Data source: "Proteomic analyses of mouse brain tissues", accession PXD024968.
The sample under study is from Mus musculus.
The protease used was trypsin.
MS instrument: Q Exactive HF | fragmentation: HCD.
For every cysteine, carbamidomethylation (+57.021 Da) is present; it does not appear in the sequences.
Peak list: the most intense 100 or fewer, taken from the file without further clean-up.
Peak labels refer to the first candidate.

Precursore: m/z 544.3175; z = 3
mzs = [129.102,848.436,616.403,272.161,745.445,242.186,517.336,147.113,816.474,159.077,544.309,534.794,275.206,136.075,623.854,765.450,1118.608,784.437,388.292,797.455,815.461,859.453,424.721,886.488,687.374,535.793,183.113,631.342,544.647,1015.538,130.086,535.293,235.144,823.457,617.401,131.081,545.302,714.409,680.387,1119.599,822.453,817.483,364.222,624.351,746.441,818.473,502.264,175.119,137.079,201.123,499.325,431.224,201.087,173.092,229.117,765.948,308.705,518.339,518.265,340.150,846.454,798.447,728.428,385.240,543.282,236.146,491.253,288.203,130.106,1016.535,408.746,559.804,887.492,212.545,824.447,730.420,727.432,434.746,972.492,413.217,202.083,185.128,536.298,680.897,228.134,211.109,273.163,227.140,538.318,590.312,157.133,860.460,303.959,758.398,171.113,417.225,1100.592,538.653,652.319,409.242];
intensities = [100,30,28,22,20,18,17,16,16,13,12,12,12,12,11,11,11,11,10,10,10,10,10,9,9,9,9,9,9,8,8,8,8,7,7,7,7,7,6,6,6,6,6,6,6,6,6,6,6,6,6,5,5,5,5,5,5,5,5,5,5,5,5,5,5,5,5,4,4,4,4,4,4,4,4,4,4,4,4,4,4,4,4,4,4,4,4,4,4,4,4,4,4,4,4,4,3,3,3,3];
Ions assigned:
129.102  y1-H2O
130.086  y1-NH3
130.106  y1-H2O 13C
131.081  a2
147.113  y1
159.077  b2
171.113  internal GL
173.092  internal TA
201.087  internal AE
201.123  internal EV-CO
202.083  internal GSG
211.109  internal EV-H2O
229.117  internal EV
242.186  internal IK
272.161  b3
273.163  b3 13C
275.206  y2
308.705  y5^2
364.222  y6-H2O^2
385.240  b4
388.292  y3
408.746  y7^2
434.746  b10-H2O^2
499.325  y4-H2O
517.336  y4
518.339  y4 13C
538.318  precursor-H2O^3
538.653  precursor-H2O^3 13C
559.804  y11^2
616.403  y5
617.401  y5 13C
623.854  y12^2
624.351  y12^2 13C
680.387  y13^2
714.409  b8
727.432  y6-H2O
728.428  y6-NH3
745.445  y6
746.441  y6 13C
765.450  y15^2
765.948  y15^2 13C
797.455  b9-H2O
798.447  b9-NH3
815.461  b9
816.474  y7
817.483  y7 13C
886.488  b10
887.492  b10 13C
1015.538  b11
1016.535  b11 13C
1100.592  y11-H2O
1118.608  y11
Candidates:
1. TGLIKGSGTAEVELKK, 99%
Explained intensity: 62%; Backbone bonds with an ion: 13 of 15; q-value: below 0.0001; Protein match: Pyruvate kinase PKM (Pkm, P52480); Residues: 121-136; Taxon: Mus musculus; Neutral mass: 1629.931 Da; Order not fixed by the main ion series: G6-G8